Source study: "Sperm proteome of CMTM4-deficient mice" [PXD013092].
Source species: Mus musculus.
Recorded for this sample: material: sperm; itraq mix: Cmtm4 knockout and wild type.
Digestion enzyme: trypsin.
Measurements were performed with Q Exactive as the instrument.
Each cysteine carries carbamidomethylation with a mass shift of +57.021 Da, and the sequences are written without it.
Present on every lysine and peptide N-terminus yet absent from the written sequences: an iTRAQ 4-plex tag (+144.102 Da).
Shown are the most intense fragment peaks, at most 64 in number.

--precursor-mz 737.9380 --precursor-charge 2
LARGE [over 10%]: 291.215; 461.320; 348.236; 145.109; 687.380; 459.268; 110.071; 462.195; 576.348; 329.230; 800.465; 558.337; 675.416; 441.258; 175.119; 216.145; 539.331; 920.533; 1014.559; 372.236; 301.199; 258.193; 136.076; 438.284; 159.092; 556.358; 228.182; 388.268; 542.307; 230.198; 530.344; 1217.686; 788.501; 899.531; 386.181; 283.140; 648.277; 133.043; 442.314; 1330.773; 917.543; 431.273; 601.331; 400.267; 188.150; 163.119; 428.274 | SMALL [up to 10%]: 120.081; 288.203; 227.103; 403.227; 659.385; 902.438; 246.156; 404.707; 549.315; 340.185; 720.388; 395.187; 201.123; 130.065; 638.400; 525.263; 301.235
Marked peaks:
291.215  y1 +K
348.236  y2 +G
461.320  y3 +I
576.348  y4 +D
675.416  y5 +V
788.501  y6 +L
917.543  y7 +E
1217.686  y11
258.193  b1 +L
372.236  b3 +GG
459.268  b4 +S
558.337  b5 +V
687.380  b6 +E
800.465  b7 +L
899.531  b8 +V
1014.559  b9 +D
441.258  b4-H2O
230.198  a1
431.273  a4
530.344  a5
659.385  a6
145.109  tag ion
Peptide: LGGSVELVDIGK
Estimated confidence: 99%
PTMs: only the fixed ones; Mass error: -2.2 ppm; From protein: Cytosolic non-specific dipeptidase (Cndp2, Q9D1A2); Residues the ladder does not order: none